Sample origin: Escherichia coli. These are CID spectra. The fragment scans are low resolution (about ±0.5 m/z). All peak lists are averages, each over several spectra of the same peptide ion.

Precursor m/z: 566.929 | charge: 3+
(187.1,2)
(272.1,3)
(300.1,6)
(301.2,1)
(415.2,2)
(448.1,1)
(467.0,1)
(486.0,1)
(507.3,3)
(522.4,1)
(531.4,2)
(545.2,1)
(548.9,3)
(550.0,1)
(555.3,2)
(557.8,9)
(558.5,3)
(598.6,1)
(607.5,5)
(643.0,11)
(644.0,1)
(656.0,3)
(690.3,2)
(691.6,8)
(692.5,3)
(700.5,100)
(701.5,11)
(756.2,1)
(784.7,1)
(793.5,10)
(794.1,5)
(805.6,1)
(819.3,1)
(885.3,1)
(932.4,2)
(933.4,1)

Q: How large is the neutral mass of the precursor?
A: 1697.765 Da, from (m/z − 1.00728) × 3.

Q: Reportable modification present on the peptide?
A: Nope.

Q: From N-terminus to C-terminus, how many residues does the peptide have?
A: 15 residues long.

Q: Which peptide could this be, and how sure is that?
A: LWDAVTGQHDKDDQA (99%)

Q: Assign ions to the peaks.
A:
| m/z | ion |
|---|---|
| 272.1 | a2 |
| 300.1 | b2 |
| 507.3 | y9++ |
| 548.9 | y10-H2O++ |
| 557.8 | y10++ |
| 607.5 | y11++ |
| 643.0 | y12++ |
| 691.6 | y13-H2O++ or y6 |
| 700.5 | y13++ |
| 793.5 | y14++ |

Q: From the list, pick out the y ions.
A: y9, y10, y11, y12, y13 and y14.

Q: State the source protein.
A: Potassium binding protein Kbp (kbp, P0ADE6), residues 14 to 28.